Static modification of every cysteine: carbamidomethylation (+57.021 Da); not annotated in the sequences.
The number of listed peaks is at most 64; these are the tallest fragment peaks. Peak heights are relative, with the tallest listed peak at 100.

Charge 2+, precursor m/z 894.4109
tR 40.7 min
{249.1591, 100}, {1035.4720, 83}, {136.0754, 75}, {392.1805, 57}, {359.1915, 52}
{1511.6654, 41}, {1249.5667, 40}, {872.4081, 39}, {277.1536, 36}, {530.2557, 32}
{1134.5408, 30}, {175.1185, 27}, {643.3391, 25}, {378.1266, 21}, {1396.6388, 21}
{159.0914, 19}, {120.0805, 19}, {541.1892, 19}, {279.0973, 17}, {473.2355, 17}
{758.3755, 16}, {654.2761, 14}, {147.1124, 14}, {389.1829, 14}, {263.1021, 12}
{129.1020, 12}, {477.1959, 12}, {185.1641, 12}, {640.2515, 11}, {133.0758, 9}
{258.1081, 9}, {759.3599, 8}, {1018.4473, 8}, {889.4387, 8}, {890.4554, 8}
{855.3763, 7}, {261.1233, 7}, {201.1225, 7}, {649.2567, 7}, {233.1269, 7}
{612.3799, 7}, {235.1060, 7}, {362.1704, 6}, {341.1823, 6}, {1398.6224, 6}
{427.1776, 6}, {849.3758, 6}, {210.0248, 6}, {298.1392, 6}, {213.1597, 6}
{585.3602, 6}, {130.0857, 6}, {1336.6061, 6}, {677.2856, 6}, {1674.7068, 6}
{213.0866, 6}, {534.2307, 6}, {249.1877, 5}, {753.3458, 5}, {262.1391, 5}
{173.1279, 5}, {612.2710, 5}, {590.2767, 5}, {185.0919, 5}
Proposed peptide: IYDFDVYNDLGNPDK (very high)
Monoisotopic mass: 1786.8050 Da
Mass error: +1.3 ppm
Share of listed intensity explained: 76%
Backbone bonds with an ion: 12 of 14
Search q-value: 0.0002
Measured neutral mass: 1786.807 Da
Residues whose order the peaks leave open: I1-Y2, N8-D9
Ion assignments:
ion	m/z
y1	147.1124
y2	262.1391
y3	359.1915
y4	473.2355
y5	530.2557
y6	643.3391
y8	872.4081
y9	1035.4720
y10	1134.5408
y11	1249.5667
y12	1396.6388
y13	1511.6654
b2	277.1536
b3	392.1805
b5	654.2761
b6	753.3458
y1-H2O	129.1020
y1-NH3	130.0857
y3-H2O	341.1823
y8-NH3	855.3763
y9-NH3	1018.4473
a2	249.1591
int. PD-CO	185.0919
int. PD	213.0866
int. DF-CO	235.1060
int. DF	263.1021
int. YD	279.0973
int. FDV	362.1704
int. DFD	378.1266
int. DFDV	477.1959
int. YDFD	541.1892
imm. F	120.0805
imm. Y	136.0754

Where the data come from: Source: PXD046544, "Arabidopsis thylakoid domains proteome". The origin of the sample is Arabidopsis thaliana. The protein sample was treated with trypsin for digestion. The instrument in this experiment was Q Exactive; ions were fragmented by HCD.